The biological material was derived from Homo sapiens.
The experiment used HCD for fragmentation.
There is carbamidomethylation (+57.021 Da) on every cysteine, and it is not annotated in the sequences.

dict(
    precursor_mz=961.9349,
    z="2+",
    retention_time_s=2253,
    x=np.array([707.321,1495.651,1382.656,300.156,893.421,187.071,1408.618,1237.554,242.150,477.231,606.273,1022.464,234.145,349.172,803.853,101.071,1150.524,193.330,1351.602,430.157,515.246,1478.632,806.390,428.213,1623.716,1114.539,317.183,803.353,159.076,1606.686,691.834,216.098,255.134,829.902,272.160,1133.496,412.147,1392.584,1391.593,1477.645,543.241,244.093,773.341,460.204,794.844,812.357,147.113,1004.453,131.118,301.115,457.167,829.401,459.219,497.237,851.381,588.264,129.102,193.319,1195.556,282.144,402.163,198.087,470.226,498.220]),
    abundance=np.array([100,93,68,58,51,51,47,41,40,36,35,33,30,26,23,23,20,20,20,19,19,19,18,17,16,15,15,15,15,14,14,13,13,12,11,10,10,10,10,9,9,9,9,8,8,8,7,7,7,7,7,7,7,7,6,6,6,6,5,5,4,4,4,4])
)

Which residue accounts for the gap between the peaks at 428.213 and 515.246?
That is a gap of 87.033, so it matches serine (S) (residue mass 87.032).

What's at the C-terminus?
Lysine, symbol K.

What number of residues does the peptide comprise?
18 residues long.

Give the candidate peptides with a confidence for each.
  N(+0.98)ALQSGNSQESVTEQDSK - 0.99

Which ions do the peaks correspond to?
  101.071 immonium Q
  129.102 y1-H2O
  147.113 y1
  159.076 a2
  187.071 b2
  198.087 internal QS-H2O
  216.098 internal QS
  234.145 y2
  242.150 internal LQ
  244.093 internal QD
  272.160 a3
  282.144 b3-H2O
  300.156 b3
  349.172 y3
  428.213 b4
  459.219 y4-H2O
  460.204 y4-NH3
  477.231 y4
  497.237 b5-H2O
  498.220 b5-NH3
  515.246 b5
  588.264 y5-H2O
  606.273 y5
  707.321 y6
  773.341 b8
  803.353 y15-H2O++
  803.853 y15-NH3++
  806.390 y7
  812.357 y15++
  893.421 y8
  1004.453 y9-H2O
  1022.464 y9
  1133.496 y10-NH3
  1150.524 y10
  1237.554 y11
  1351.602 y12
  1391.593 y13-NH3
  1392.584 y13-NH3 13C
  1408.618 y13
  1477.645 y14-H2O
  1478.632 y14-NH3
  1495.651 y14
  1606.686 y15-NH3
  1623.716 y15

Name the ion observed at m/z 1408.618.
It is y13 at m/z 1408.618: the last 13 residues (GNSQESVTEQDSK), charge 1+.

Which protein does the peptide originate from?
Immunoglobulin kappa constant (IGKC, P01834), residues 45 to 62; it is shared, with other genes numbering 1.